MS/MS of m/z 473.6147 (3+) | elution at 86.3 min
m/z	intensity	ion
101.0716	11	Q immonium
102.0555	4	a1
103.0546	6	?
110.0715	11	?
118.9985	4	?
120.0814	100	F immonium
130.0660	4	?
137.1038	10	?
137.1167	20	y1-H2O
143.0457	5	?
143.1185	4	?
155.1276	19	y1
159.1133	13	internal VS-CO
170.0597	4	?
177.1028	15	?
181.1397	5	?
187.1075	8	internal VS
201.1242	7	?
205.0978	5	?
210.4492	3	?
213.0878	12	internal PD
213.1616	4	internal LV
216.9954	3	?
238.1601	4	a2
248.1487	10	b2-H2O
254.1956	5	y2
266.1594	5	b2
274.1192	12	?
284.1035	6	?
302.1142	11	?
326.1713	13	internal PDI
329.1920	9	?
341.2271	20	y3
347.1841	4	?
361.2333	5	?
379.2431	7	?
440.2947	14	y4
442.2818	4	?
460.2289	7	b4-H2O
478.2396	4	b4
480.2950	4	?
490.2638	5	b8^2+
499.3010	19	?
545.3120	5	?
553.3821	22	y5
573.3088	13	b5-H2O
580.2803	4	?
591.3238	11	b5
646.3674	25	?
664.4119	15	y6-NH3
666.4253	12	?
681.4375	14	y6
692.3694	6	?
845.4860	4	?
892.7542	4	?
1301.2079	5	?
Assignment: EK(+8)PDIFQLVSVK(+8) - 99%
Molecular formula: C53[13C]12H107N11[15N]4O19 | Precursor error: +5.0 ppm | Share of listed intensity explained: 60% | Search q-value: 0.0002 | Taxon: Homo sapiens | Precursor neutral mass: 1417.822 Da

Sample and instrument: Sampled organism(s): Homo sapiens. Sample conditions: strain: SNU-16; material: cells; health: stomach cancer; fraction: fraction 6. Proteolysis: trypsin. Note that the data were acquired on Q Exactive with HCD fragmentation.